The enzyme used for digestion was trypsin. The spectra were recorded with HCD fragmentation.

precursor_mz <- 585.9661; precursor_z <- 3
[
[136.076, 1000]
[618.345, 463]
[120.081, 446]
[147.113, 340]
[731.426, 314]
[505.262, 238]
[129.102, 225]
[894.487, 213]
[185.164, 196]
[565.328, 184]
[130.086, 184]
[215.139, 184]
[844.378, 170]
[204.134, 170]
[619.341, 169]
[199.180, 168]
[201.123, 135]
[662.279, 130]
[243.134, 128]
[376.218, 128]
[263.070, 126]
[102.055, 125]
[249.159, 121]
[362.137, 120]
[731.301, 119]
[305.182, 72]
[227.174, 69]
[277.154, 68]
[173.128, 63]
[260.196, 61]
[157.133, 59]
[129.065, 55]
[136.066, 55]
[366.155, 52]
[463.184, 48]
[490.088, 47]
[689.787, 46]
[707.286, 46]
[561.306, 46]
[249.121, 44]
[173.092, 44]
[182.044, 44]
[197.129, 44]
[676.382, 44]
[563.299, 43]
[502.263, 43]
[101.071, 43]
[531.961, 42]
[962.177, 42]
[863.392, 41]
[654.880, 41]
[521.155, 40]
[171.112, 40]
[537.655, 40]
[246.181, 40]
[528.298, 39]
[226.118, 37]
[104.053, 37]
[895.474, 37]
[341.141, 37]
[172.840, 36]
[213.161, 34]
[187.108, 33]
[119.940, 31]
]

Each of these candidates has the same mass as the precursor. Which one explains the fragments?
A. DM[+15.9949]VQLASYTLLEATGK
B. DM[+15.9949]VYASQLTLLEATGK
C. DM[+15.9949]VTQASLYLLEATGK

Which one? C, DM[+15.9949]VTQASLYLLEATGK. b and y ions that find a matching peak: 9 for A, 9 for B and 12 for C.

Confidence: 0.99
Identified fragments: [(101.071, "Imm-Q"), (102.055, "Imm-E"), (104.053, "Imm-M"), (129.102, "y1-H2O"), (130.086, "y1-NH3"), (136.076, "Imm-Y"), (147.113, "y1"), (173.092, "int AT"), (173.128, "int VT-CO"), (187.108, "y2-NH3"), (199.180, "int LL-CO"), (201.123, "int VT"), (204.134, "y2"), (215.139, "int LE-CO"), (227.174, "int LL"), (243.134, "int LE"), (249.159, "int LY-CO"), (263.070, "b2"), (277.154, "int LY"), (305.182, "y3"), (362.137, "b3"), (376.218, "y4"), (463.184, "b4"), (505.262, "y5"), (618.345, "y6"), (662.279, "b6"), (731.301, "b7-H2O"), (731.426, "y7"), (844.378, "b8-H2O"), (894.487, "y8")]